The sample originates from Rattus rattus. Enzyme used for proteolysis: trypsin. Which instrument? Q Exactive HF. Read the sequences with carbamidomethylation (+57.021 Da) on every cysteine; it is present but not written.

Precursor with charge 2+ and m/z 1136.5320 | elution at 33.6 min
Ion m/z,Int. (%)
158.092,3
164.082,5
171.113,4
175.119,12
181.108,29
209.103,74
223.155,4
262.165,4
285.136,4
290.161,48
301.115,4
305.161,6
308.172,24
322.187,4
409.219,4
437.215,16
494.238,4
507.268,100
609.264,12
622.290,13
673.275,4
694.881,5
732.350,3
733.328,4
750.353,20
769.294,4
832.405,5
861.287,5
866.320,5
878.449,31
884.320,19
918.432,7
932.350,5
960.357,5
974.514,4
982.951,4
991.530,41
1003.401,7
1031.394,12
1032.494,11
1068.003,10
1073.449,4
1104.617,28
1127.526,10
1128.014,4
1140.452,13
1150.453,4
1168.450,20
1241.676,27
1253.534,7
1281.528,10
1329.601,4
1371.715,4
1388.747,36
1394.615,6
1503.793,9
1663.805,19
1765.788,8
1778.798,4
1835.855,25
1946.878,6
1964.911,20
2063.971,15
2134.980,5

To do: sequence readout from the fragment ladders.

A neutral mass of 2271.049 Da follows from the precursor at m/z 1136.5320 with charge 2+.

y series read C-terminus first; origin at water plus a proton (19.018):
y1 175.119: +156.101 = R
y2 322.187: +147.068 = F
y4 507.268: +185.081 = a mass that would fit A + N, or G + Q
y5 622.290: +115.022 = D
y6 750.353: +128.063 = Q
y7 878.449: +128.096 = K
y8 991.530: +113.081 = L/I
y9 1104.617: +113.087 = L/I
y10 1241.676: +137.059 = H
y11 1388.747: +147.071 = F
y13 1663.805: +275.058 = a mass that would fit C(+57.02) + D
y15 1835.855: +172.050 = a mass that would fit D + G
y16 1964.911: +129.056 = E
y17 2063.971: +99.060 = V
From the last y ion to the intact peptide (MH+): 208.09 = a mass that would fit A + H

Here is the b series, read from the N-terminus and starting from a proton (1.007):
b2 209.103: +208.096 = a mass that would fit A + H
b3 308.172: +99.069 = V
b4 437.215: +129.043 = E
b5 494.238: +57.023 = G
b6 609.264: +115.026 = D
b7 769.294: +160.030 = C(+57.02)
b8 884.320: +115.026 = D
b9 1031.394: +147.074 = F
b10 1168.450: +137.056 = H
b11 1281.528: +113.078 = L/I
b12 1394.615: +113.087 = L/I
b? 1765.788: +371.173 = an unassigned stretch

Combined: [gap 208.096]VEGDCDFHLLKQD[gap 185.081]FR. These steps give only the mass of each gap. I and L are not distinguished.

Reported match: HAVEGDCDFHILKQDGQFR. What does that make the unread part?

HA weighs 208.096, for the gap of 208.096.
GQ weighs 185.080, for the gap of 185.081.
Total: 2271.049 Da calculated, 2271.049 Da from the precursor.

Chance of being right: 99%
Peaks accounted for: 158.092 is y1-17 | 171.113 is int. AV | 175.119 is y1 | 181.108 is a2 | 209.103 is b2 | 285.136 is int. FH | 290.161 is b3-18 | 301.115 is int. QDG | 305.161 is y2-17 | 308.172 is b3 | 322.187 is y2 | 409.219 is a4 | 437.215 is b4 | 494.238 is b5 | 507.268 is y4 | 609.264 is b6 | 622.290 is y5 | 694.881 is y11^2 | 732.350 is y6-18 | 733.328 is y6-17 | 750.353 is y6 | 769.294 is b7 | 832.405 is y13^2 | 866.320 is b8-18 | 878.449 is y7 | 884.320 is b8 | 918.432 is y15^2 | 974.514 is y8-17 | 982.951 is y16^2 | 991.530 is y8 | 1003.401 is a9 | 1031.394 is b9 | 1032.494 is y17^2 | 1068.003 is y18^2 | 1104.617 is y9 | 1127.526 is p-18^2 | 1128.014 is p-17^2 | 1140.452 is a10 | 1168.450 is b10 | 1241.676 is y10 | 1253.534 is a11 | 1281.528 is b11 | 1371.715 is y11-17 | 1388.747 is y11 | 1394.615 is b12 | 1663.805 is y13 | 1765.788 is b15 | 1835.855 is y15 | 1946.878 is y16-18 | 1964.911 is y16 | 2063.971 is y17 | 2134.980 is y18